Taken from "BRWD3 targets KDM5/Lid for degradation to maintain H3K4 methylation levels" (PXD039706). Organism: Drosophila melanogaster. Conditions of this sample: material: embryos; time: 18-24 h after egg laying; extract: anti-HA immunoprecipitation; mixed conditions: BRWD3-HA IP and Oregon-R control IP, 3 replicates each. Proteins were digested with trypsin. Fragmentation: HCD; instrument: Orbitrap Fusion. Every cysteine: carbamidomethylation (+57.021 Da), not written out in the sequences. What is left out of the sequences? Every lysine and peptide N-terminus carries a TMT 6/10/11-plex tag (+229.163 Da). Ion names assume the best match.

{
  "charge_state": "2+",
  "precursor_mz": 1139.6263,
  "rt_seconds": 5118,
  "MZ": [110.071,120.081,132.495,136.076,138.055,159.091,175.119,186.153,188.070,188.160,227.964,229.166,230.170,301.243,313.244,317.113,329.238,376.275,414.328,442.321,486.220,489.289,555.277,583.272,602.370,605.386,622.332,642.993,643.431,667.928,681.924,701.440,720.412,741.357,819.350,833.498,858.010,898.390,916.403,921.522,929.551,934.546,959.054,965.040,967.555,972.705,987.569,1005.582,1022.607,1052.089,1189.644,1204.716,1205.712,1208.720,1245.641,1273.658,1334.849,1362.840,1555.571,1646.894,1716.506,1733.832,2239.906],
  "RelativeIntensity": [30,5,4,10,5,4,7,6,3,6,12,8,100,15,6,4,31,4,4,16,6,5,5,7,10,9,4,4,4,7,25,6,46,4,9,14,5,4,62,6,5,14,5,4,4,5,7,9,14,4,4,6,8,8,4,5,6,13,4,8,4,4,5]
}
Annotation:
m/z 230.170: intact tag
m/z 916.403: y8
m/z 720.412: b4
m/z 329.238: b1
m/z 681.924: b8 2+
m/z 442.321: b2
m/z 301.243: a1
m/z 833.498: b5
m/z 934.546: b6
m/z 1362.840: b8
m/z 136.076: imm Y
m/z 605.386: b3
m/z 819.350: y7
m/z 1005.582: b7
m/z 583.272: int(PPGTTE)
m/z 987.569: b7-H2O
m/z 1334.849: a8
m/z 486.220: int(PGTTE)
m/z 1273.658: y9
m/z 858.010: b12 2+
m/z 159.091: imm W
m/z 414.328: a2
m/z 898.390: y8-H2O
m/z 643.431: int(LTAK)
Hits:
  VLYDLTAKPPGTTEWE - secure
Modified residues: only the fixed ones | Molecular formula: C100[13C]8H166N20[15N]2O31 | Mass error: +3.6 ppm | Matched intensity: 63%